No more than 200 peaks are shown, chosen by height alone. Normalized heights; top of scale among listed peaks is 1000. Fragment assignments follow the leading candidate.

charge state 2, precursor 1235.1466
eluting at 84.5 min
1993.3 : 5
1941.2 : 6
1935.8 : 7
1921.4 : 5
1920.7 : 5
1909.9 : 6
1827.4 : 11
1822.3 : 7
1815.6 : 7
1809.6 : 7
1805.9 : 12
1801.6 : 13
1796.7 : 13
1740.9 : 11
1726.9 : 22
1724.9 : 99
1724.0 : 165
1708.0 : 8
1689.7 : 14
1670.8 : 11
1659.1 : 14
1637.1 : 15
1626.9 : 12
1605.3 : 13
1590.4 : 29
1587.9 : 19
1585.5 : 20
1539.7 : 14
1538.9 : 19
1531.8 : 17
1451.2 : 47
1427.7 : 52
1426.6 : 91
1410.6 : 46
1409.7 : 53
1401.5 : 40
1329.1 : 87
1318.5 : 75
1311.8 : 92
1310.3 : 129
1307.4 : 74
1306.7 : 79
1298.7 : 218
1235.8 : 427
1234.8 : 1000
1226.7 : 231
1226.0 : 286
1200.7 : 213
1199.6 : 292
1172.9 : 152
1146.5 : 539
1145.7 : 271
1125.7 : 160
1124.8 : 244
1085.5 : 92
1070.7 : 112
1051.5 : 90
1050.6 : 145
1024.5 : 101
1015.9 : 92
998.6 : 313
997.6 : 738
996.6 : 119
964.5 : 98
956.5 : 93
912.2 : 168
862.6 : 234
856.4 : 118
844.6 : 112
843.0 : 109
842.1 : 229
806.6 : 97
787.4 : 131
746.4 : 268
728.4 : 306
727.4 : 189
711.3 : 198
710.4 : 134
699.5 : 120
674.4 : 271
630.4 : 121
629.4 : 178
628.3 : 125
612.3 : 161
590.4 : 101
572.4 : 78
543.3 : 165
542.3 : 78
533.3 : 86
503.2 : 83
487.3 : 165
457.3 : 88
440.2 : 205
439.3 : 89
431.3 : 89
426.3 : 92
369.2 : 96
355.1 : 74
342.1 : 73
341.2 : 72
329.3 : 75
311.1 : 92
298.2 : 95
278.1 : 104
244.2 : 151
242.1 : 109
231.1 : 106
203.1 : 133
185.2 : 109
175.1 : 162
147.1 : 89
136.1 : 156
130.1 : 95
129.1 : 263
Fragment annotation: 175.1 -> y1, 431.3 -> y3, 674.4 -> y6, 787.4 -> y7, 997.6 -> y9, 1199.6 -> y11, 1298.7 -> y12, 1724.0 -> y16, 862.6 -> y16^2, 912.2 -> y17^2, 242.1 -> b2, 329.3 -> b3, 457.3 -> b5, 746.4 -> b8, 1409.7 -> y13-17, 311.1 -> b3-18, 369.2 -> b4-17, 439.3 -> b5-18, 440.2 -> b5-17, 542.3 -> b6-18, 543.3 -> b6-17, 629.4 -> b7-18, 728.4 -> b8-18, 1226.0 -> precursor-18^2, 998.6 -> y9 M+1, 1200.7 -> y11 M+1, 1410.6 -> y13-17 M+1, 1724.9 -> y16 M+1
Possible identities:
- QLSGACSVPSLQVSDPLLGSVQQR	99%
Modified residues: none
Calculated mass: 2468.2693 Da
Backbone bonds with an ion: 12 of 23
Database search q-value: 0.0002
Protein: Pleckstrin homology domain containing, family G (with RhoGef domain) member 1 (Plekhg1, A0A5F8MPP0)
Location: 1207-1230
Taxon: Mus musculus
Measured neutral mass: 2468.279 Da

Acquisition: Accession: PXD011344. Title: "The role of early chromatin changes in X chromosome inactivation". Taxon: Mus musculus. The sample: strain: TX1072 female embryonic stem cell line or derived clone; material: embryonic stem cell nuclear extract; extract: anti-FLAG immunoprecipitation, on-bead digest. Enzyme used for proteolysis: trypsin. Instrument: Orbitrap Fusion, HCD. Fragment m/z values are accurate only to about 0.5.